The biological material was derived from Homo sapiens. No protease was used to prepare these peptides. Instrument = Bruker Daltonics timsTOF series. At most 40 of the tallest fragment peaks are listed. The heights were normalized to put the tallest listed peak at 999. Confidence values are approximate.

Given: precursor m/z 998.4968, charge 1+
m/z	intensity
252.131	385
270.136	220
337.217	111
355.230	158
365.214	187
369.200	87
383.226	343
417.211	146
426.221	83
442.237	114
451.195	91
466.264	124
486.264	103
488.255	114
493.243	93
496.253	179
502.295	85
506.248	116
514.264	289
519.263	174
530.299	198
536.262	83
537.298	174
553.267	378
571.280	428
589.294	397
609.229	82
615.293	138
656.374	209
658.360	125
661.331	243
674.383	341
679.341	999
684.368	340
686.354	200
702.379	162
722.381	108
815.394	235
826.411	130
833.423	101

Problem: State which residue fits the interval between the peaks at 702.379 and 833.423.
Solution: Subtraction gives 131.044, which matches the residue mass of methionine (M) (131.040).

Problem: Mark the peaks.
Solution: y6 679.341, y7 +F 826.411, b4 417.211, b6 +AT 589.294, b7 +I 702.379, b8 +M 833.423, y4-H2O 493.243, y6-H2O 661.331, b6-H2O 571.280, b7-H2O 684.368, a7 674.383, int PATI 383.226, int PATIM 514.264

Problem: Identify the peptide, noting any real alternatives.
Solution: TAFPATIMF
Confidence in the match: 99%

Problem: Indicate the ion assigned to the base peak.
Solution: m/z 679.341 is assigned as y6, that is, the last 6 residues (PATIMF), charge 1+.

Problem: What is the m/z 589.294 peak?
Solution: m/z 589.294 is due to b6, that is, the first 6 residues (TAFPAT), charge 1+.

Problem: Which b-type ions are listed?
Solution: b4, b6, b7 and b8.